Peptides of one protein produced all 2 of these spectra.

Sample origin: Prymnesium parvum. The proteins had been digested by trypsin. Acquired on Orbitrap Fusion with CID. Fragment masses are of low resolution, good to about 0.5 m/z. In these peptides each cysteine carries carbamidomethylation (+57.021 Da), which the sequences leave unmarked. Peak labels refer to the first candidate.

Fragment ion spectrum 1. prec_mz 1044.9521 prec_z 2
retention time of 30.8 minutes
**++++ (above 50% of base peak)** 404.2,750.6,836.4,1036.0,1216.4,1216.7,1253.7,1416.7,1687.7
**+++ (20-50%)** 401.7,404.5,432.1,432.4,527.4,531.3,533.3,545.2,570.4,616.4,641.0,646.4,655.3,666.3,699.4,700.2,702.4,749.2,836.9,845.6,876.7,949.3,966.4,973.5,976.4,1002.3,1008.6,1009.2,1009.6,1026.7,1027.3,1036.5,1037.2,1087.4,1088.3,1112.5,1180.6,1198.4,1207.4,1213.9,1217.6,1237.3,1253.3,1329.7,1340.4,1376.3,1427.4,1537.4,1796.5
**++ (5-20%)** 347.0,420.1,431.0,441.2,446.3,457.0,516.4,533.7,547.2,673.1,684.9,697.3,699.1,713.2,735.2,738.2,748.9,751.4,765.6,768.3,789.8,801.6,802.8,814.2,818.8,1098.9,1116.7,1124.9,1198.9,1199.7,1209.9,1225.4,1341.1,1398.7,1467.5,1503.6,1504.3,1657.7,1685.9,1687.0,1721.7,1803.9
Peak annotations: 836.4 [y8], 1216.4 [y11], 1416.7 [y13], 1036.0 [prec-H2O^2], 1253.7 [b12], 404.2 [y4], 1087.4 [y10], 655.3 [b7-H2O], 1329.7 [y12], 1002.3 [b10], 533.3 [y5], 1088.3 [y10 iso1], 973.5 [y9], 1427.4 [b14], 749.2 [y7], 1503.6 [y14], 1398.7 [y13-H2O], 1685.9 [b16], 1116.7 [b11], 1803.9 [y17], 1687.0 [b16 iso1], 347.0 [y3], 673.1 [b7]
Possible sequences:
1. VGEDGQSSLENHSSEEGATR: 0.99

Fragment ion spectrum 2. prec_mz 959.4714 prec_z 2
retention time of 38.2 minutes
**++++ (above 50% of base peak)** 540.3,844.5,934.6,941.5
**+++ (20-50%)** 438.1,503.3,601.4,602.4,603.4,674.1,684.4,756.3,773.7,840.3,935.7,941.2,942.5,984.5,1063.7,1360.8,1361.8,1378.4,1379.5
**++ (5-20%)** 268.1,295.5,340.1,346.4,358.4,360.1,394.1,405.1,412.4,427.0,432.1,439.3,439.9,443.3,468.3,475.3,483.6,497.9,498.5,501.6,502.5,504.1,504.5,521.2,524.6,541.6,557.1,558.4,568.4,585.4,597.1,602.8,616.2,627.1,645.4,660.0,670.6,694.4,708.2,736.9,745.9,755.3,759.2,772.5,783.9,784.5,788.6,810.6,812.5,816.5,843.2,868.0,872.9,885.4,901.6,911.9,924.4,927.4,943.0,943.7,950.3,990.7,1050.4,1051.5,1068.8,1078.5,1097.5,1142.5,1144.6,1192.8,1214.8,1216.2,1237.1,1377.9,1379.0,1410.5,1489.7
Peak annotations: 934.6 [y9], 540.3 [y5 or b5-H2O], 1360.8 [y13], 1063.7 [y10], 984.5 [b9], 935.7 [y9 iso1], 1361.8 [y13 iso1], 443.3 [y4], 1192.8 [y11], 708.2 [b7-H2O], 558.4 [b5], 346.4 [y3], 597.1 [y11^2], 1489.7 [y14]
Possible sequences:
1. AEVEEPAEEPPAEPPAKK: 0.99

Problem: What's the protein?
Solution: NAD(P)(+)--arginine ADP-ribosyltransferase (AB1Y20_013272, A0AB34IL50).

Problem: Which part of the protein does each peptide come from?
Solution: AEVEEPAEEPPAEPPAKK (114-131), VGEDGQSSLENHSSEEGATR (244-263).

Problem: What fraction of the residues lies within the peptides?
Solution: Of 623 residues, they cover 38 (6%).